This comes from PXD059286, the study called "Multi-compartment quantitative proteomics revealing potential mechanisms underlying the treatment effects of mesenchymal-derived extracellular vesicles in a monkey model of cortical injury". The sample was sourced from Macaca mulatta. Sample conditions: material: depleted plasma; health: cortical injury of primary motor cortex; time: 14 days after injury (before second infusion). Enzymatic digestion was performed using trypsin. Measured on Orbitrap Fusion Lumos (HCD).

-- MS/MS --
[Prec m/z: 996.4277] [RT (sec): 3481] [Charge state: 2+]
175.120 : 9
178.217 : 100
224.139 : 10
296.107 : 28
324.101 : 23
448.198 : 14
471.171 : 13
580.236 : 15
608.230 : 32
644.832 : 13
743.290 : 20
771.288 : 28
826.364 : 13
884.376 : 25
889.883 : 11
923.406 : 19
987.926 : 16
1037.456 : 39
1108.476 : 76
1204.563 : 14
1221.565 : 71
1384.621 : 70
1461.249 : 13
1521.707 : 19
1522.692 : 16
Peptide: C[Carbamidomethyl]YFHYLANGYNENNGR, very high, 99%
Mods: carbamidomethylation on C1; Theoretical neutral mass: 1990.8380 Da; Mass error: +1.4 ppm; Precursor neutral mass: 1990.841 Da; Residues whose order the peaks leave open: C1-Y2, G9-G15
Peaks accounted for: y10+ at 1108.48; y11+ at 1221.57; y12+ at 1384.62; y9+ at 1037.46; b4+ at 608.23; a2+ at 296.11; b5+ at 771.29; b6+ at 884.38; b2+ at 324.10; y13+ at 1521.71; y8+ at 923.41; precursor-NH3++ at 987.93; a4+ at 580.24; int(YFH) at 448.20; y14-NH3++ at 826.36; b3+ at 471.17; y1+ at 175.12